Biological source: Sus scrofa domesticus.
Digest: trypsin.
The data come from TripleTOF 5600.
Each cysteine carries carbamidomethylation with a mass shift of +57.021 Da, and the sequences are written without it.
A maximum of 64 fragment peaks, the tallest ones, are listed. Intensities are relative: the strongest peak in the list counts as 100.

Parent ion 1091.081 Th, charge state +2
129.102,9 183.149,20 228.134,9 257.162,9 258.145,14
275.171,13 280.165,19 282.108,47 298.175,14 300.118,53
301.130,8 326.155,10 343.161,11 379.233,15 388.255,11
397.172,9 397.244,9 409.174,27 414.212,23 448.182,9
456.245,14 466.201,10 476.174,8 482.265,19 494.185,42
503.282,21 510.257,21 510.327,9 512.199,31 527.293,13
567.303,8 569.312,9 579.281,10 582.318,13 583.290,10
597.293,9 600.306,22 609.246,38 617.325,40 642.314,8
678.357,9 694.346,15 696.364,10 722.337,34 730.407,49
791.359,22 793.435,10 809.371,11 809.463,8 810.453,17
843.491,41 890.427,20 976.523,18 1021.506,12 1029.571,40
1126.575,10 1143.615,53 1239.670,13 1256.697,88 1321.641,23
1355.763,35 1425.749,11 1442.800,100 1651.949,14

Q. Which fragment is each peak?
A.
mz,ion
275.171,y2
388.255,y3
503.282,y4
617.325,y5
730.407,y6
843.491,y7
1029.571,y8
1143.615,y9
1256.697,y10
1355.763,y11
1442.800,y12
976.523,y17²⁺
129.102,y1-H2O
257.162,y2-H2O
258.145,y2-NH3
1239.670,y10-NH3
397.172,b4-NH3
512.199,b5-NH3
609.246,b6-NH3
722.337,b7-NH3
809.371,b8-NH3
1321.641,b12-NH3
228.134,internal LN
280.165,internal PIS-H2O
282.108,internal PSD-H2O
298.175,internal PIS
300.118,internal PSD
301.130,internal NW
343.161,internal LND
397.244,internal PISV
414.212,internal LNW
456.245,internal LLND
510.257,internal PSDPI
510.327,internal PISVL
527.293,internal LNWL

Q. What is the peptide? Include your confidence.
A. QTPSDPISVLNWLLNDLQK
Match confidence: 99%

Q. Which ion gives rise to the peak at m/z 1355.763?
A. You are looking at y11 at m/z 1355.763, which corresponds to the last 11 residues (VLNWLLNDLQK), charge 1+.

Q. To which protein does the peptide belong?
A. A-kinase anchoring protein 4 (AKAP4, A0A286ZWH7), residues 108 to 126.

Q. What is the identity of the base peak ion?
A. The peak at m/z 1442.800 belongs to y12, i.e. the last 12 residues (SVLNWLLNDLQK), charge 1+.